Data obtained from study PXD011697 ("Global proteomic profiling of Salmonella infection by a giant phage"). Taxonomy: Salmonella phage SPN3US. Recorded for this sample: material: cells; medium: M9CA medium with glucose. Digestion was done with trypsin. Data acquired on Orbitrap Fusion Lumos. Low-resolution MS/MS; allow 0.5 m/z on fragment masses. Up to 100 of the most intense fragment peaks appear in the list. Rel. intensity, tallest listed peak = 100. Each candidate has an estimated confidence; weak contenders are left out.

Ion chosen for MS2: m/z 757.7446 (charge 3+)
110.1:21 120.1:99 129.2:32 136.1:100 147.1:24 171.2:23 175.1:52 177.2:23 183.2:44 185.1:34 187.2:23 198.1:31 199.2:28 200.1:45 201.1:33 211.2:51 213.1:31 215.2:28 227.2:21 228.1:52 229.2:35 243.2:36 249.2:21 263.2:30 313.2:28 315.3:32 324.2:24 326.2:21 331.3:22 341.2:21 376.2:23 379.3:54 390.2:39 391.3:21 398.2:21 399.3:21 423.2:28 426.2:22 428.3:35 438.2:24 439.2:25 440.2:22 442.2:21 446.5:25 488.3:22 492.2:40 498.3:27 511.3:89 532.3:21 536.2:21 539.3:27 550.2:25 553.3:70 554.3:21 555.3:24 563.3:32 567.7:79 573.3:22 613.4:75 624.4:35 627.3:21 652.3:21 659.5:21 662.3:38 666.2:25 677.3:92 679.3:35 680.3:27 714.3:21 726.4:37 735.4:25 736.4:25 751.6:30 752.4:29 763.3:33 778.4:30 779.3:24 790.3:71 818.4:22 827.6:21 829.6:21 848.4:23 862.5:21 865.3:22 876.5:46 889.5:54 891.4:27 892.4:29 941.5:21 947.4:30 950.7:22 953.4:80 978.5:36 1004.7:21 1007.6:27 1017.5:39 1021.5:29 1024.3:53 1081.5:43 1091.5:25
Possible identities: {"GSAPLINDPLLVQYINALGM[Oxidation]R": 0.99}
Precursor error: +1.2 ppm; Cleavages seen: 14 of 20; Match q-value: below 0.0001; Precursor neutral mass: 2270.212 Da
Peak annotations: 136.1 = immonium Y; 677.3 = y6; 953.4 = y8; 790.3 = y7; 379.3 = y3; 175.1 = y1; 1081.5 = y9; 492.2 = y4; 978.5 = b10; 563.3 = y5; 947.4 = b18^2+; 313.2 = b4; 539.3 = b6; 1091.5 = b11; 848.4 = b9-NH3; 865.3 = b9; 426.2 = b5; 398.2 = a5